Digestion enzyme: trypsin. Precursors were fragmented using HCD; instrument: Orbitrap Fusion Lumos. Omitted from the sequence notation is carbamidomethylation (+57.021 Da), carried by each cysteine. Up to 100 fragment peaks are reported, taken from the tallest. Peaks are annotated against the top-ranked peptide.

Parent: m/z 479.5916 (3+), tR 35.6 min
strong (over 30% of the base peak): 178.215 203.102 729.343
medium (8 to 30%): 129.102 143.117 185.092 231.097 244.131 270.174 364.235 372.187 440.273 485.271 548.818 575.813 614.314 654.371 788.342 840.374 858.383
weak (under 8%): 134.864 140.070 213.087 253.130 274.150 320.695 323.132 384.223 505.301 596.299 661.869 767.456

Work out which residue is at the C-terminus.
K = lysine.

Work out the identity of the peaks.
440.273: y3
270.174: y4^2+
654.371: y5
767.456: y6
505.301: y7^2+
548.818: y8^2+
213.087: b2
129.102: y1-18
323.132: b3-18
185.092: a2

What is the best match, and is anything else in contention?
(pyro)-QTQSK(gg)IDVHRK [99%]

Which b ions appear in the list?
b2.

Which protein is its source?
Insulin-like growth factor 2 mRNA-binding protein 1 (IGF2BP1, Q9NZI8), residues 224 to 234 (not unique: other genes encoding it, 1).

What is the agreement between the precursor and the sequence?
The m/z should be 479.5917 in theory, so the error is -0.1 ppm.

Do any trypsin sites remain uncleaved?
No cut occurred after R10, so the count is 1.